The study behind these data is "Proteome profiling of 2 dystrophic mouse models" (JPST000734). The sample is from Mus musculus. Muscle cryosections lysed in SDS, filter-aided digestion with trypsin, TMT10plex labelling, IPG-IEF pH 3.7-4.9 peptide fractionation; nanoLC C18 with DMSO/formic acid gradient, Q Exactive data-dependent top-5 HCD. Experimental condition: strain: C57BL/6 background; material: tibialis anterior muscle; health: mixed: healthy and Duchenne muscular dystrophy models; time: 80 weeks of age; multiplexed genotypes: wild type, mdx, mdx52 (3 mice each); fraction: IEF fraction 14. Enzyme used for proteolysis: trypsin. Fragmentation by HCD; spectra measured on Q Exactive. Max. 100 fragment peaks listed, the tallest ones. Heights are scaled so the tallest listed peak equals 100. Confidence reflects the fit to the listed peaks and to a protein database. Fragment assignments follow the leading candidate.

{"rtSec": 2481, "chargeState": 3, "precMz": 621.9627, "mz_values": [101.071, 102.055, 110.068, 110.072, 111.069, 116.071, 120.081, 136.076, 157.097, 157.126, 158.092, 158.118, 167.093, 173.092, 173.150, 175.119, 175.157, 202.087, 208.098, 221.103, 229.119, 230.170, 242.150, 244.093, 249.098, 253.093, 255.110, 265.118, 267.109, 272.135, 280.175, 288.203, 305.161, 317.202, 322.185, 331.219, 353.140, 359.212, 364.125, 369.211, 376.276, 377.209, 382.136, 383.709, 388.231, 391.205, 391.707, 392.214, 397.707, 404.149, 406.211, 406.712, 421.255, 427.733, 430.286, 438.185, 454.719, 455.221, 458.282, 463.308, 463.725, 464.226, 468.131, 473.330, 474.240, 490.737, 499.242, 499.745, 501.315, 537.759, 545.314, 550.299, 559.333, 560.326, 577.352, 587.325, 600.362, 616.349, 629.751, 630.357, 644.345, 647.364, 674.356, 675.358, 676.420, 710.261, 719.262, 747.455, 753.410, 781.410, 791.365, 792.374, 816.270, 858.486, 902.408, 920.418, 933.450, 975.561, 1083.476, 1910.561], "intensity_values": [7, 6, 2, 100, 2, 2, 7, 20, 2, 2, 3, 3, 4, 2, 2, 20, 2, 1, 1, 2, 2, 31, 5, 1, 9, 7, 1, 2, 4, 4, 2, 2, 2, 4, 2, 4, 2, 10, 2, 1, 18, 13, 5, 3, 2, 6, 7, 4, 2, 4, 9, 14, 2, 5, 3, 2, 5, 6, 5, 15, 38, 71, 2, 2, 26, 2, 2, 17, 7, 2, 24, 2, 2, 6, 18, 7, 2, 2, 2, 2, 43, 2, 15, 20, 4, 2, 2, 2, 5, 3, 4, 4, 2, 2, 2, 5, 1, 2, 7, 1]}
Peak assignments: no ion series assigned
Candidate peptides: no peptide assigned